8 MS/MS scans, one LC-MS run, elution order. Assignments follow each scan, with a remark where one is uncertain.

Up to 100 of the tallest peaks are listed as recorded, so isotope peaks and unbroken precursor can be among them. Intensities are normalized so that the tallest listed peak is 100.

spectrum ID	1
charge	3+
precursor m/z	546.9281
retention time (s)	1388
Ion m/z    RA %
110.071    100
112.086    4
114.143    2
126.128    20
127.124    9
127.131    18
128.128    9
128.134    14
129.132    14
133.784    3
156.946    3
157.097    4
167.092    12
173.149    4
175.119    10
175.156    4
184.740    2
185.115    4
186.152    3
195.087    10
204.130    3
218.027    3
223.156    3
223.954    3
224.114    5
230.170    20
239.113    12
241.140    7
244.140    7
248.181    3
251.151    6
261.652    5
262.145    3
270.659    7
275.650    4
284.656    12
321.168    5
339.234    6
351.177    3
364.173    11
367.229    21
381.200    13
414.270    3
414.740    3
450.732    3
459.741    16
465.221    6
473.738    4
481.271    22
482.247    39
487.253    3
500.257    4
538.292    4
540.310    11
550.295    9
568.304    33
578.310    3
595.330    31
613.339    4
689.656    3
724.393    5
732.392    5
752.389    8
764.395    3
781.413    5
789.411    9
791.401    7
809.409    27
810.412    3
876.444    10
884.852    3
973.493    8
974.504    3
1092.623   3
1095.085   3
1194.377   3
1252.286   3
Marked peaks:
175.119	y1
367.229	b1
481.271	b2
241.140	b2++
568.304	b3
284.656	b3++
752.389	b5
809.409	b6
473.738	b7++
244.140	y2-H3PO4
381.200	y3-H3PO4
482.247	y4-H3PO4
595.330	y5-H3PO4
732.392	y6-H3PO4
789.411	y7-H3PO4
876.444	y8-H3PO4
973.493	y9-H3PO4
487.253	y9-H3PO4++
550.295	b3-H2O
275.650	b3-H2O++
791.401	b6-H2O
465.221	b7-NH3++
339.234	a1
540.310	a3
724.393	a5
781.413	a6
167.092	internal-GH-CO
195.087	internal-GH
223.156	internal-HL-CO
239.113	internal-TH
251.151	internal-HL
110.071	H immonium
112.086	R-NH3 immonium
230.170	whole tag
126.128	reporter ion
127.124	reporter ion
127.131	reporter ion
128.128	reporter ion
128.134	reporter ion
129.132	reporter ion
810.412	b6 13C
974.504	y9-H3PO4 13C
Peptide matches:
1. [+229.1629]-HNSPSGHLTHS[+79.9663]R (0.98)
Molecular formula: C62[13C]4H105N23[15N]O23P; Residues whose order the peaks leave open: P4-S5, L8-S11

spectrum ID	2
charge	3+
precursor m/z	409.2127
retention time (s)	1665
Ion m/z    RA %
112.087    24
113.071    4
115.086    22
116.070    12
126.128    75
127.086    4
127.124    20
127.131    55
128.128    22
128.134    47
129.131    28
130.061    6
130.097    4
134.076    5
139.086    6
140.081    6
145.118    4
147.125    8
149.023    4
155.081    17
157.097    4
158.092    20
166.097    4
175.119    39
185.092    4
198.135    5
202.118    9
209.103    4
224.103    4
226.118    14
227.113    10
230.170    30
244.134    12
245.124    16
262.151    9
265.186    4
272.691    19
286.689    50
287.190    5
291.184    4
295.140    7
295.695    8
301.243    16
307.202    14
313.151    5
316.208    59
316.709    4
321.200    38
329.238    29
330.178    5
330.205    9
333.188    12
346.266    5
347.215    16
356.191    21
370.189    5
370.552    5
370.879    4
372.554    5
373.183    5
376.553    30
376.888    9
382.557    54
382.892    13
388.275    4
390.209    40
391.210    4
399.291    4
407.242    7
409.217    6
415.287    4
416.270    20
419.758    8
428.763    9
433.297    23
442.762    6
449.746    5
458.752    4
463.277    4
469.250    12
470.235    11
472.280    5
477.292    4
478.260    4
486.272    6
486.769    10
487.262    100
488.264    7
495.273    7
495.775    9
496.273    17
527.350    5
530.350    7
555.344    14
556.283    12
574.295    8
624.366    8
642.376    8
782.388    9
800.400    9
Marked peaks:
175.119	y1
262.151	y2
333.188	y3
390.209	y4
487.262	y5
244.134	y5++
329.238	b1
416.270	b2
286.689	b3++
370.189	b4++
158.092	y1-NH3
245.124	y2-NH3
373.183	y4-NH3
469.250	y5-H2O
470.235	y5-NH3
556.283	y6-H3PO4
555.344	b3-NH3
321.200	b4-H3PO4++
301.243	a1
388.275	a2
376.553	precursor-H3PO4+++
127.086	internal-PG-CO
155.081	internal-PG
226.118	internal-PGA
313.151	internal-PGAS
112.087	R-NH3 immonium
230.170	whole tag
126.128	reporter ion
127.124	reporter ion
127.131	reporter ion
128.128	reporter ion
128.134	reporter ion
129.131	reporter ion
287.190	b3++ 13C
376.888	precursor-H3PO4+++ 13C
391.210	y4 13C
488.264	y5 13C
Peptide matches:
1. [+229.1629]-VSRS[+79.9663]PGASR (0.99)
Molecular formula: C44[13C]4H86N16[15N]O18P; Residues whose order the peaks leave open: none

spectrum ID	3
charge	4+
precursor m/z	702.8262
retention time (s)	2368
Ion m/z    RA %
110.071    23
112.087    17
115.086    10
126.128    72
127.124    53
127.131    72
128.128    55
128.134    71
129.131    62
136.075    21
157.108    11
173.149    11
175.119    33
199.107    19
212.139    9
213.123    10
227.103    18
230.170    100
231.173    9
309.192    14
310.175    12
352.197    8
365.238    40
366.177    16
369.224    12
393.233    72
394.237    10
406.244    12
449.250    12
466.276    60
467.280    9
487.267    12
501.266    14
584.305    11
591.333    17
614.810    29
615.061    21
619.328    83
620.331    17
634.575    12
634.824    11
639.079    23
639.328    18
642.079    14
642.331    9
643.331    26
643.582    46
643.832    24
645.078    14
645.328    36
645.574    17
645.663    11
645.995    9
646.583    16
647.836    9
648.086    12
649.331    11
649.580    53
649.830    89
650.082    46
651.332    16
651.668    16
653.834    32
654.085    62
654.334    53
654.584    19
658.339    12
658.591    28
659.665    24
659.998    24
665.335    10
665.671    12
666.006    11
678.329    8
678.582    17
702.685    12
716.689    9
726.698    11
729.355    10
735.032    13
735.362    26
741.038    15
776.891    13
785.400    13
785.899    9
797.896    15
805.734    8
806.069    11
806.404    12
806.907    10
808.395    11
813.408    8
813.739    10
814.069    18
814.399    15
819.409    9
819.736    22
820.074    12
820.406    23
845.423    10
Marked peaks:
175.119	y1
369.224	y3
466.276	y4
393.233	b1
619.328	b3
845.423	b5
501.266	b6++
157.108	y1-H2O
352.197	y3-NH3
449.250	y4-NH3
584.305	b8-H3PO4++
365.238	a1
591.333	a3
678.329	precursor-H3PO4++++
110.071	H immonium
112.087	R-NH3 immonium
136.075	Y immonium
230.170	whole tag
126.128	reporter ion
127.124	reporter ion
127.131	reporter ion
128.128	reporter ion
128.134	reporter ion
129.131	reporter ion
231.173	whole tag 13C
394.237	b1 13C
467.280	y4 13C
620.331	b3 13C
678.582	precursor-H3PO4++++ 13C
Peptide matches:
1. [+229.1629]-YPEPERPS[+79.9663]SRAS[+79.9663]HSSERPPPR (0.40)
2. [+229.1629]-YPEPERPS[+79.9663]S[+79.9663]RASHSSERPPPR (0.20)
3. [+229.1629]-YPEPERPSS[+79.9663]RAS[+79.9663]HSSERPPPR (0.20)
Positional isomers that this scan does not fully resolve.

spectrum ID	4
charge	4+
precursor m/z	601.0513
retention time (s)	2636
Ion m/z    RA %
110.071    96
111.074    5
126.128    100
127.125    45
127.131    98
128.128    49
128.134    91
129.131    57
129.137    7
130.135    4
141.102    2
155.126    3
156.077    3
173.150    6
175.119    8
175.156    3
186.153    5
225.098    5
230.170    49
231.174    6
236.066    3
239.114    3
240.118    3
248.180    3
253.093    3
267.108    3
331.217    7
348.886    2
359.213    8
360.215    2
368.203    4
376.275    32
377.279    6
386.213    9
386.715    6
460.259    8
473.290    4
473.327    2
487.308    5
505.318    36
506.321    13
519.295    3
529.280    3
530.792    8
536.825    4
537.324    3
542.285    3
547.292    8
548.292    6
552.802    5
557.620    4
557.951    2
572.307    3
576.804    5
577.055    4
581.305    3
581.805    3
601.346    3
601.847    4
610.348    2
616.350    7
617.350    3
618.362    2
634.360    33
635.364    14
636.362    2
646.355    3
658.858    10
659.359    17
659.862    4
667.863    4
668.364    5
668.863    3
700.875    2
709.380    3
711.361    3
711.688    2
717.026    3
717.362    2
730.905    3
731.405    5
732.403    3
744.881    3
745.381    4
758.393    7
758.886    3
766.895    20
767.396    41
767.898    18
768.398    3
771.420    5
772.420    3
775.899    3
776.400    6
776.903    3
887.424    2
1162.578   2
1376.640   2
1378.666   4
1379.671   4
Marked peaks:
376.275	y1
505.318	y2
634.360	y3
771.420	y4
386.213	y4++
359.213	b1
460.259	b2
547.292	b3
646.355	b4
487.308	y2-H2O
616.350	y3-H2O
529.280	b3-H2O
536.825	b6-H3PO4++
576.804	b6-H2O++
658.858	b8-H3PO4++
709.380	b9-H3PO4++
766.895	b10-H3PO4++
331.217	a1
519.295	a3
618.362	a4
225.098	internal-DH-CO
239.114	internal-HE-CO
253.093	internal-DH
267.108	internal-HE
711.361	internal-SVS[+79.9663]K[+229.1629]
110.071	H immonium
230.170	whole tag
126.128	reporter ion
127.125	reporter ion
127.131	reporter ion
128.128	reporter ion
128.134	reporter ion
129.131	reporter ion
129.137	reporter ion
130.135	reporter ion
111.074	H immonium 13C
231.174	whole tag 13C
360.215	b1 13C
377.279	y1 13C
386.715	y4++ 13C
506.321	y2 13C
537.324	b6-H3PO4++ 13C
548.292	b3 13C
617.350	y3-H2O 13C
635.364	y3 13C
636.362	y3 13C2
772.420	y4 13C
Peptide matches:
1. [+229.1629]-ETSVS[+79.9663]K[+229.1629]EDTDHEEK[+229.1629] (0.70)
2. [+229.1629]-ETSVSK[+229.1629]EDT[+79.9663]DHEEK[+229.1629] (0.25)
Positional isomers that this scan does not fully resolve.

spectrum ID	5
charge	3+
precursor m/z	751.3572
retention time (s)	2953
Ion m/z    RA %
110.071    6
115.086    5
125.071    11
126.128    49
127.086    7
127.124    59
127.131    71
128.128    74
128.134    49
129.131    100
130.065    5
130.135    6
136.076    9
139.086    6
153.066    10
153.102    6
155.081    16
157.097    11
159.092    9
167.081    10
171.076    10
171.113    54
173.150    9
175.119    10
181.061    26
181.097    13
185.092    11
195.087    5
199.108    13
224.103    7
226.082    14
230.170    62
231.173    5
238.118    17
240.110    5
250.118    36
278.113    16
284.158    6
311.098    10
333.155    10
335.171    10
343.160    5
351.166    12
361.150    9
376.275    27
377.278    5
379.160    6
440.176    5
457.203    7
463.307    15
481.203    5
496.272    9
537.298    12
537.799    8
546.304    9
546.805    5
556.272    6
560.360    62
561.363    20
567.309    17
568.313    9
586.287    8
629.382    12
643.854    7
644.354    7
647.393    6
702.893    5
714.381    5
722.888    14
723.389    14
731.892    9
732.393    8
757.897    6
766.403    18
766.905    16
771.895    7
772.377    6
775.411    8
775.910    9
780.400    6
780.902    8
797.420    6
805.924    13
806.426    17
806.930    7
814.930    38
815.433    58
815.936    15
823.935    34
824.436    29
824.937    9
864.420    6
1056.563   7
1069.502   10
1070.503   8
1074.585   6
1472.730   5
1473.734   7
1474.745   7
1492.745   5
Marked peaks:
376.275	y1
463.307	y2
560.360	y3
586.287	y9++
629.382	y4-H3PO4
537.298	y9-H3PO4++
643.854	y11-H3PO4++
722.888	y13-H3PO4++
766.403	y14-H3PO4++
814.930	y15-H3PO4++
343.160	internal-TPSG
457.203	internal-PSGTN
556.272	internal-PSGTNV
230.170	whole tag
126.128	reporter ion
127.124	reporter ion
127.131	reporter ion
128.128	reporter ion
128.134	reporter ion
129.131	reporter ion
130.135	reporter ion
231.173	whole tag 13C
377.278	y1 13C
537.799	y9-H3PO4++ 13C
561.363	y3 13C
644.354	y11-H3PO4++ 13C
723.389	y13-H3PO4++ 13C
766.905	y14-H3PO4++ 13C
815.433	y15-H3PO4++ 13C
815.936	y15-H3PO4++ 13C2
Peptide matches:
1. [+42.0106]-MPGPTPSGTNVGSSGRS[+79.9663]PSK[+229.1629] (0.45)
2. [+42.0106]-MPGPTPSGTNVGS[+79.9663]SGRSPSK[+229.1629] (0.35)
3. [+42.0106]-MPGPTPSGTNVGSS[+79.9663]GRSPSK[+229.1629] (0.20)
Positional isomers that this scan does not fully resolve.

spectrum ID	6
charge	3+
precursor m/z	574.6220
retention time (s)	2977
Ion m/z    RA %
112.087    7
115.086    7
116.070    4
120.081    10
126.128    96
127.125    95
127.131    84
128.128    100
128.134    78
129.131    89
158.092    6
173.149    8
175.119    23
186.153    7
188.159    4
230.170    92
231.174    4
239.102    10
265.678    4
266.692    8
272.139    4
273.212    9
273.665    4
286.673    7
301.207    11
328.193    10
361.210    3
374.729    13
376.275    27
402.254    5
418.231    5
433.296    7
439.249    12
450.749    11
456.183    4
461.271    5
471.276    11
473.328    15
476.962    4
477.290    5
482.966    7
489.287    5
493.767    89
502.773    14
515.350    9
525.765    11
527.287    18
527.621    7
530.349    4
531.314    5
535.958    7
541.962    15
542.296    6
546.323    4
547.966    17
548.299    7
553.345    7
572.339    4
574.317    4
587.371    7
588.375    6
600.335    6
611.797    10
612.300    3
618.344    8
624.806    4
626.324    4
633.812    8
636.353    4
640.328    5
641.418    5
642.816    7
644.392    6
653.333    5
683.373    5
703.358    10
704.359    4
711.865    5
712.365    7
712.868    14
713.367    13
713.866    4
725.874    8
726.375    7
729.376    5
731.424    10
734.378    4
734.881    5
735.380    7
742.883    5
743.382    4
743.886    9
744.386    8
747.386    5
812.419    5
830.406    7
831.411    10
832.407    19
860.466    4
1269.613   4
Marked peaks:
376.275	y1
266.692	y2++
374.729	y4++
439.249	y5++
301.207	b1
402.254	b2
515.350	y2-NH3
644.392	y3-NH3
731.424	y4-NH3
860.466	y5-NH3
471.276	b3-H3PO4
618.344	b4-H3PO4
747.386	b5-H3PO4
624.806	b9-H3PO4++
273.212	a1
541.962	precursor-H3PO4+++
112.087	R-NH3 immonium
120.081	F immonium
230.170	whole tag
126.128	reporter ion
127.125	reporter ion
127.131	reporter ion
128.128	reporter ion
128.134	reporter ion
129.131	reporter ion
231.174	whole tag 13C
542.296	precursor-H3PO4+++ 13C
Peptide matches:
1. [+229.1629]-ATS[+79.9663]FEESERK[+229.1629] (0.95)
Molecular formula: C65[13C]8H119N16[15N]2O27P; Residues whose order the peaks leave open: S3-E5, S7-E8

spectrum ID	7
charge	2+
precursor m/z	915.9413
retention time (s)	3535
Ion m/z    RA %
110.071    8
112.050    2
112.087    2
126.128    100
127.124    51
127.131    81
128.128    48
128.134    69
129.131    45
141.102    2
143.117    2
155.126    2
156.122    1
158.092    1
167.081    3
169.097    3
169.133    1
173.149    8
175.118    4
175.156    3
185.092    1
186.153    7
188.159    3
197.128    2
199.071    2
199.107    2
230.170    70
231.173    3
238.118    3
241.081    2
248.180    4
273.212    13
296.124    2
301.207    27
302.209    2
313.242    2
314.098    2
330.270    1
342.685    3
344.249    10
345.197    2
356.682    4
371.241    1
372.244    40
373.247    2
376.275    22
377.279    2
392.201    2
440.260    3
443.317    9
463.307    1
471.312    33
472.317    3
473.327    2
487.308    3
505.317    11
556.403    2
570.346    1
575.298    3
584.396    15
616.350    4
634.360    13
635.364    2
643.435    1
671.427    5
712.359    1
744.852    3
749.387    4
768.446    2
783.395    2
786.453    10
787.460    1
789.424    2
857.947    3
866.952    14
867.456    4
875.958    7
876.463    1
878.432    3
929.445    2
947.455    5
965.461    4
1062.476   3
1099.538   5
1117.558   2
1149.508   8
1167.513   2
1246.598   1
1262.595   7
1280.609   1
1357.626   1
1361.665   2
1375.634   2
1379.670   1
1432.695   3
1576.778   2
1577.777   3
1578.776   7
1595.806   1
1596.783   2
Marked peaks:
376.275	y1
505.317	y2
634.360	y3
749.387	y4
878.432	y5
301.207	b1
372.244	b2
471.312	b3
584.396	b4
671.427	b5
786.453	b6
487.308	y2-H2O
616.350	y3-H2O
947.455	y6-H3PO4
1062.476	y7-H3PO4
1149.508	y8-H3PO4
1262.595	y9-H3PO4
1361.665	y10-H3PO4
1432.695	y11-H3PO4
768.446	b6-H2O
1099.538	b9-H3PO4
1357.626	b11-H3PO4
273.212	a1
344.249	a2
443.317	a3
556.403	a4
643.435	a5
866.952	precursor-H3PO4++
230.170	whole tag
126.128	reporter ion
127.124	reporter ion
127.131	reporter ion
128.128	reporter ion
128.134	reporter ion
129.131	reporter ion
231.173	whole tag 13C
302.209	b1 13C
373.247	b2 13C
377.279	y1 13C
472.317	b3 13C
635.364	y3 13C
787.460	b6 13C
867.456	precursor-H3PO4++ 13C
Peptide matches:
1. [+229.1629]-AAVLSDS[+79.9663]EDEEK[+229.1629] (0.99)
Molecular formula: C68[13C]8H126N15[15N]2O32P; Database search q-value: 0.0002; Residues whose order the peaks leave open: none

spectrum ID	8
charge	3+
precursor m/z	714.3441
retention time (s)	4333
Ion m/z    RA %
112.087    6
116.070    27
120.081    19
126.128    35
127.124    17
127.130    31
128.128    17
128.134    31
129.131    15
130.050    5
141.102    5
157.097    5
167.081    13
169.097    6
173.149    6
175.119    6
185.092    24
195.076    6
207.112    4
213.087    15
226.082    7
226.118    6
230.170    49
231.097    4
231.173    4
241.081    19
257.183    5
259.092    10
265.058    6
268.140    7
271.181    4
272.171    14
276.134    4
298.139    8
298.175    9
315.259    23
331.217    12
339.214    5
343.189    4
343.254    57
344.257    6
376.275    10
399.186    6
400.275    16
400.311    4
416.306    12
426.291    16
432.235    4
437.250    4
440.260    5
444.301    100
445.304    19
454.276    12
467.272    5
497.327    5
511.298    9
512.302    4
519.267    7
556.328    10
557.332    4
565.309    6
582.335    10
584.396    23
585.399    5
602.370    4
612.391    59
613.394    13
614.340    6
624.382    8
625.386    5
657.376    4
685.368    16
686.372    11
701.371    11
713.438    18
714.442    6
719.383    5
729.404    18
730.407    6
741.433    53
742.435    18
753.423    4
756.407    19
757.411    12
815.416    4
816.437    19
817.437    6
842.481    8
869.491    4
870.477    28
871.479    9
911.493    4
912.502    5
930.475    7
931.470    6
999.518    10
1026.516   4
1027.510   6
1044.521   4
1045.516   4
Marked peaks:
116.070	y1
343.254	b1
444.301	b2
612.391	b4
741.433	b5
870.477	b6
999.518	b7
185.092	y2-H3PO4
265.058	y2-H2O
298.175	y3-H3PO4
454.276	y4-H3PO4
582.335	y5-H3PO4
729.404	y6-H3PO4
816.437	y7-H3PO4
930.475	y8-H3PO4
1044.521	y9-H3PO4
426.291	b2-H2O
315.259	a1
416.306	a2
584.396	a4
713.438	a5
842.481	a6
141.102	internal-PA-CO
169.097	internal-PA
231.097	internal-EE-CO
241.081	internal-EE-H2O
259.092	internal-EE
276.134	internal-FQ
298.139	internal-PAE
399.186	internal-TPAE
432.235	internal-FQR
519.267	internal-SFQR
112.087	R-NH3 immonium
120.081	F immonium
230.170	whole tag
126.128	reporter ion
127.124	reporter ion
127.130	reporter ion
128.128	reporter ion
128.134	reporter ion
129.131	reporter ion
231.173	whole tag 13C
344.257	b1 13C
445.304	b2 13C
585.399	a4 13C
613.394	b4 13C
714.442	a5 13C
730.407	y6-H3PO4 13C
742.435	b5 13C
817.437	y7-H3PO4 13C
871.479	b6 13C
1045.516	y9-H3PO4 13C
Peptide matches:
1. [+229.1629]-LTPAEEENNSFQRLS[+79.9663]P (0.99)
Molecular formula: C86[13C]4H143N23[15N]O34P; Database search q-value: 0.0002; Residues whose order the peaks leave open: P3-A4, N8-S15

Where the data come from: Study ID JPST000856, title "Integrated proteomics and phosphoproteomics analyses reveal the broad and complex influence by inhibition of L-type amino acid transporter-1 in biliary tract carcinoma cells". Biological source: Homo sapiens. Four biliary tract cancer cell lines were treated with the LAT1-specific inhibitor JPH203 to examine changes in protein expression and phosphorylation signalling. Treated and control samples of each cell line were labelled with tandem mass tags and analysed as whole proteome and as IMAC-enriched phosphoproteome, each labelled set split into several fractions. Enzyme: trypsin. What were the spectra measured on? Q Exactive.